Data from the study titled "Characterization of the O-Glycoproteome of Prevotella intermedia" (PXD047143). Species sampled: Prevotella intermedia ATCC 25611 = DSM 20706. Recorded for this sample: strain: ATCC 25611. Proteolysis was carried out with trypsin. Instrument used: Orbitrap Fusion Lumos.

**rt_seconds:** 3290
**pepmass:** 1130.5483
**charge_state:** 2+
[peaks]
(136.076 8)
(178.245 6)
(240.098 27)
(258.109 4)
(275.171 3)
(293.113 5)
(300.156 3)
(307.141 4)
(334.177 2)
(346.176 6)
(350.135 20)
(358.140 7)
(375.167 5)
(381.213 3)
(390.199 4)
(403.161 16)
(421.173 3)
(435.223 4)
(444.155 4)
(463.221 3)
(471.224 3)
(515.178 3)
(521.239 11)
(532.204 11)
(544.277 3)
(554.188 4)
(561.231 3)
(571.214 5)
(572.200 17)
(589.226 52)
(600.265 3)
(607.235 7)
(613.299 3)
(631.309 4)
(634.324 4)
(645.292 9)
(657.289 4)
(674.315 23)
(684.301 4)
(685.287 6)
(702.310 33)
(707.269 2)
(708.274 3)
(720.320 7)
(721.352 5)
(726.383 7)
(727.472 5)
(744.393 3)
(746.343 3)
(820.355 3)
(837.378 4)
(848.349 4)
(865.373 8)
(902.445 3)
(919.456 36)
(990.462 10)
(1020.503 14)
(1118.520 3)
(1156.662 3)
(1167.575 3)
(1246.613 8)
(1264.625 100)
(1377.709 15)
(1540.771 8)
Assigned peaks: y3 275.17 | y4 390.20 | y5 521.24 | y6 634.32 | y7 721.35 | y9 919.46 | y10 1020.50 | y11 1167.58 | y12 1264.63 | y13 1377.71 | y14 1540.77 | b2 258.11 | b3 421.17 | b5 607.24 | b6 720.32 | y12-18 1246.61 | b2-18 240.10 | b3-18 403.16 | b4-18 532.20 | b5-18 589.23 | b6-18 702.31 | b7-18 865.37 | internal-YE 293.11 | internal-EGL 300.16 | internal-GLY 334.18 | internal-PFT 346.18 | internal-YEG 350.14 | internal-YEGL 463.22 | internal-PFTPT 544.28 | internal-PFTPTS 631.31 | internal-PTSIMD 645.29 | immonium Y 136.08
First choice: (ac)-TNYEGLYIPFTPTSIMDGAK (likely)
Neutral mass: 2259.082 Da